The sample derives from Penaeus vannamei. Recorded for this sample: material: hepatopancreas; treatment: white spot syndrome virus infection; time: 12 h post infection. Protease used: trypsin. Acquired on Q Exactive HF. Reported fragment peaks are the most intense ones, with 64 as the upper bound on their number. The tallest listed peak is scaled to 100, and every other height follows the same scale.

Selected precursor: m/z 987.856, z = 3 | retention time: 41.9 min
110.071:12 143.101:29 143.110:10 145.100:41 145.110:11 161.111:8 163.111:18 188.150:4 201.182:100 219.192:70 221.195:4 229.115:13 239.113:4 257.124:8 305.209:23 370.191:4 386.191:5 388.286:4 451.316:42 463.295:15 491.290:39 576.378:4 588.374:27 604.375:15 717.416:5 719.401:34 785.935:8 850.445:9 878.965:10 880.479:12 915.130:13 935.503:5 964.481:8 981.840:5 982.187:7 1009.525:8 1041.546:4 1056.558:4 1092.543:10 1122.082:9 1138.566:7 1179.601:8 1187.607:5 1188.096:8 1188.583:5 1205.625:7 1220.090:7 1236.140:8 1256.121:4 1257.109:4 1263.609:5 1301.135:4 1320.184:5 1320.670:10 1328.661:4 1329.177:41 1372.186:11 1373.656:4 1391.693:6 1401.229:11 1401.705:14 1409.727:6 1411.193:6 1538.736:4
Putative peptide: [+304.2054]-WLDMNQLGEK[+304.2054]EEYEHK[+304.2054] (confidence 99%)
PTMs: an iTRAQ 8-plex tag on the N-terminus, an iTRAQ 8-plex tag on K10 and an iTRAQ 8-plex tag on K16; Molecular formula: C111[13C]21H205N32[15N]3O39S; Monoisotopic mass: 2960.5470 Da; Intensity explained: 44%; Neutral mass: 2960.546 Da; Residues whose order the peaks leave open: G8-E9
Labelled peaks: {"451.32": "y1", "491.29": "b1", "719.40": "b3", "588.37": "y2", "305.21": "cleaved tag", "463.30": "a1", "604.38": "b2", "229.12": "internal-LD", "110.07": "immonium H", "880.48": "y4", "1092.54": "b6", "878.97": "y9 2+", "1122.08": "y13 2+", "850.45": "b4", "1179.60": "y14 2+", "1236.14": "y15 2+", "785.94": "y7 2+", "964.48": "b5", "1009.53": "y5", "982.19": "p-NH3 3+", "1205.63": "b7", "1138.57": "y6", "1391.69": "b9", "717.42": "y3", "1187.61": "b14 2+", "935.50": "y10 2+", "981.84": "p-H2O 3+", "1256.12": "b15 2+", "576.38": "a2", "1041.55": "b12 2+", "1056.56": "y12 2+"}